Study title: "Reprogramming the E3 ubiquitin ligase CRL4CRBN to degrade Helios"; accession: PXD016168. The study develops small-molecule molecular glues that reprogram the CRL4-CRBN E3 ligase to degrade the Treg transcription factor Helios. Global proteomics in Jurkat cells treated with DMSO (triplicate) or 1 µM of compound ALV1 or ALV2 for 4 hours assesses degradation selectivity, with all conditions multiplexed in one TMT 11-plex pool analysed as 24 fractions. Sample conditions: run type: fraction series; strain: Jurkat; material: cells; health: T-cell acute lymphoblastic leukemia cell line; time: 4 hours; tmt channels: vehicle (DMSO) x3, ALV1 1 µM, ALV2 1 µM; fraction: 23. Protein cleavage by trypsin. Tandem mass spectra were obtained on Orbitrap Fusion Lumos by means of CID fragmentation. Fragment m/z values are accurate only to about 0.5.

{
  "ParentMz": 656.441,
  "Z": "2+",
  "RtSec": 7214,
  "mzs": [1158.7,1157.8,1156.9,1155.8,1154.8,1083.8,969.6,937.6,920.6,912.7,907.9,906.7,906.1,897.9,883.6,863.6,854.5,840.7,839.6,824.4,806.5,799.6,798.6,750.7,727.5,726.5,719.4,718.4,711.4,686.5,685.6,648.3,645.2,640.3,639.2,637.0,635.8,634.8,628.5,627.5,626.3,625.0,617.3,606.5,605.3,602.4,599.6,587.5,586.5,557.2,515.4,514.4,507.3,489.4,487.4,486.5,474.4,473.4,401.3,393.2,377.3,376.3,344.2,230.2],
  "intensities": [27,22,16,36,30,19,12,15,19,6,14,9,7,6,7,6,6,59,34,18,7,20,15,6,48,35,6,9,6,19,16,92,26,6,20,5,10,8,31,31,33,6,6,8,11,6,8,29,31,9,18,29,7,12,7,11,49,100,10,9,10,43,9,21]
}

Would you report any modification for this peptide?
Yes, the following: a TMT 6/10/11-plex tag on the N-terminus and a TMT 6/10/11-plex tag on K8.

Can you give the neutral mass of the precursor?
By the relation M = (m/z − 1.00728) × 2, M is 1310.867 Da.

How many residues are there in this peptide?
Length: 8 residues.

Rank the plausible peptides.
(tmt)-NGLLVLPK(tmt)
How sure: near certain
Other possibilities: none found

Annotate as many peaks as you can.
- b1, 344.2
- y1, 376.3
- y1 isotope, 377.3
- b2, 401.3
- y2, 473.4
- a3, 486.5
- b3, 514.4
- y3, 586.5
- y4, 685.6
- b5, 726.5
- y5, 798.6
- b6, 839.6

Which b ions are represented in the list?
b1, b2, b3, b5 and b6.

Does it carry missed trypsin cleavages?
None were missed.